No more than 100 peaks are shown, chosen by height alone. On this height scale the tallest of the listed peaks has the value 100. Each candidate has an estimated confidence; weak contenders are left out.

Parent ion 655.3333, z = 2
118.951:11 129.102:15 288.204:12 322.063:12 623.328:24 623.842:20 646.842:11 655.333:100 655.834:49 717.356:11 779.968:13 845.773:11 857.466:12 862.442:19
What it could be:
- KTAM[+15.9949]AGVMSEIR	weak, 60%
- something unlisted	weak, 40%
Assignments: 288.204 y2+, 862.442 y8+, 717.356 y6-NH3+, 655.333 prec++, 655.834 prec++ isotope

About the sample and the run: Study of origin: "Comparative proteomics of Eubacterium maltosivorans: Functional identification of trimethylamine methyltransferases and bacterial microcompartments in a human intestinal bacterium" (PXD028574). Sample: Eubacterium maltosivorans. Sample details: material: cells; medium: basal medium with 2.5 g/L peptone and 2.5 g/L yeast extract; treatment: carnitine; dose: 20 mM; time: late exponential phase. The proteins were cleaved with trypsin. Spectra were recorded on Orbitrap Exploris 480 using HCD fragmentation.